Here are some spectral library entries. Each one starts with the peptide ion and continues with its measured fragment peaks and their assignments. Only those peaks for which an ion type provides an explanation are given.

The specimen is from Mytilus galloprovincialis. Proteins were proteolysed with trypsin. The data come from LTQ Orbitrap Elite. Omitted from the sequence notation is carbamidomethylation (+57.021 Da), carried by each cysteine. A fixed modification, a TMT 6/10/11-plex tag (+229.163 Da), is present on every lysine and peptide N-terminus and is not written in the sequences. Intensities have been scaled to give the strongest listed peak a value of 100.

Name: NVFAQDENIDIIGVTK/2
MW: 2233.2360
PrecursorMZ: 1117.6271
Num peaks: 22
120.081 7 F immonium
230.170 100 intact tag
316.218 20 a1
344.213 100 b1
376.277 23 y1
415.286 51 a2
443.281 53 b2
477.323 40 y2
562.355 20 a3
576.390 11 y3
590.349 81 b3
633.414 41 y4
661.388 60 b4
746.499 30 y5
789.449 13 b5
859.579 26 y6
904.470 57 b6
1033.520 11 b7
1147.554 30 b8
1358.647 14 b10-17
1375.663 32 b10
1488.753 21 b11
Assignment confidence: very strong, 99%